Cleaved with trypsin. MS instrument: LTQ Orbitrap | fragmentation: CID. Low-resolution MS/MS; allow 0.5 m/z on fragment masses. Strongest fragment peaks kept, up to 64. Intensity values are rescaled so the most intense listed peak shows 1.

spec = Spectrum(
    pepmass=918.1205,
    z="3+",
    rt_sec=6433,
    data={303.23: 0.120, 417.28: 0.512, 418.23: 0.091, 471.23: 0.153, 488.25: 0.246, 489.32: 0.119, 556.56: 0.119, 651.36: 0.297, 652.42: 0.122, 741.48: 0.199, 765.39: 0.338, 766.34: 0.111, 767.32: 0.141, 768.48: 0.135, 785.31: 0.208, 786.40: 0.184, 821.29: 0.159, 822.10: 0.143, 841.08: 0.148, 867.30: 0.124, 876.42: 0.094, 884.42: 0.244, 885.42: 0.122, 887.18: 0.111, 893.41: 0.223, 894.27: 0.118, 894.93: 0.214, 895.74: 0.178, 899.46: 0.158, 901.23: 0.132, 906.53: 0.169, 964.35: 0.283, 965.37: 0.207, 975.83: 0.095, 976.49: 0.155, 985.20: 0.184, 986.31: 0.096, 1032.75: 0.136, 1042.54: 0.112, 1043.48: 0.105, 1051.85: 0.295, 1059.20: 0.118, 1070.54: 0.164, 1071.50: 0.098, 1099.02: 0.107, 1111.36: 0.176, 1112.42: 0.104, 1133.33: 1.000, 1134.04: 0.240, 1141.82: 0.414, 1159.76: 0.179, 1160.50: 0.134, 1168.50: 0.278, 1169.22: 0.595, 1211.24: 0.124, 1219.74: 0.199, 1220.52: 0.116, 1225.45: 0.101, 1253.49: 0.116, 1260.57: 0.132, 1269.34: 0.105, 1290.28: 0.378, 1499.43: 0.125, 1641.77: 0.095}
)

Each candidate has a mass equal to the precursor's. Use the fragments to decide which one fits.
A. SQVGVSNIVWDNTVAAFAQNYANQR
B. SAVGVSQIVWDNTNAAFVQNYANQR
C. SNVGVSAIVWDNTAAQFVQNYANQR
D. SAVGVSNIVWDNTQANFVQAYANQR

SQVGVSNIVWDNTVAAFAQNYANQR, option A.

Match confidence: near certain
Assigned peaks: 303.23 [y2] | 417.28 [y3] | 418.23 [y3 iso1] | 471.23 [b5] | 488.25 [y4] | 651.36 [y5] | 652.42 [y5 iso1] | 741.48 [b14-H2O^2] | 765.39 [y6] | 766.34 [y6 iso1] | 767.32 [b8-H2O] | 785.31 [b8] | 821.29 [b16^2] | 876.42 [y7-NH3] | 884.42 [b9] | 885.42 [b9 iso1] | 893.41 [y7] | 894.27 [y7 iso1] | 894.93 [b17^2] | 964.35 [y8] | 965.37 [y8 iso1] | 1042.54 [b20-H2O^2 or a10] | 1051.85 [b20^2] | 1070.54 [b10] | 1071.50 [b10 iso1] | 1111.36 [y9] | 1112.42 [y9 iso1] | 1133.33 [b21^2] | 1141.82 [y20^2] | 1159.76 [b22-H2O^2] | 1168.50 [b22^2 or b11-NH3] | 1219.74 [y22^2] | 1225.45 [b23^2] | 1253.49 [y11] | 1269.34 [y23^2] | 1641.77 [b16]